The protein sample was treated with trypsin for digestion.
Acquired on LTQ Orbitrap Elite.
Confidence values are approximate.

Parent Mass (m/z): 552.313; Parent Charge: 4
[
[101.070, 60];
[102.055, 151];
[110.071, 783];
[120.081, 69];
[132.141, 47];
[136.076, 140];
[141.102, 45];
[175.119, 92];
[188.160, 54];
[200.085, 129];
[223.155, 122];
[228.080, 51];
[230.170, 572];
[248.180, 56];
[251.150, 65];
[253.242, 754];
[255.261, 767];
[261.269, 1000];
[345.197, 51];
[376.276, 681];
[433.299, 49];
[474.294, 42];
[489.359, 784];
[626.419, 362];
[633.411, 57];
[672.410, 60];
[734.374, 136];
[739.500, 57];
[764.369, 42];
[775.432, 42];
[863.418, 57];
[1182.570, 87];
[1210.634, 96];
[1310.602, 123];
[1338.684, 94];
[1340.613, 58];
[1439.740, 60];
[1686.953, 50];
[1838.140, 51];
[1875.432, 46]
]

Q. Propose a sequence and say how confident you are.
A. (+229.16)-DSEK(+229.16)YEQELHLK(+229.16) (prob. 0.99)

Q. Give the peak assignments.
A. [(101.070, "immonium Q"), (102.055, "immonium E"), (110.071, "immonium H"), (136.076, "immonium Y"), (230.170, "tag ion"), (345.197, "b1"), (376.276, "y1"), (489.359, "y2"), (626.419, "y3"), (734.374, "b8(2+)"), (739.500, "y4"), (1210.634, "b6"), (1338.684, "b7")]

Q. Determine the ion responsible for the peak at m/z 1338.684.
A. That peak, m/z 1338.684, is b7: the first 7 residues (DSEKYEQ), charge 1+.

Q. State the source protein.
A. Uncharacterized protein (MGAL_10B040692, A0A8B6FAY2), residues 111 to 122.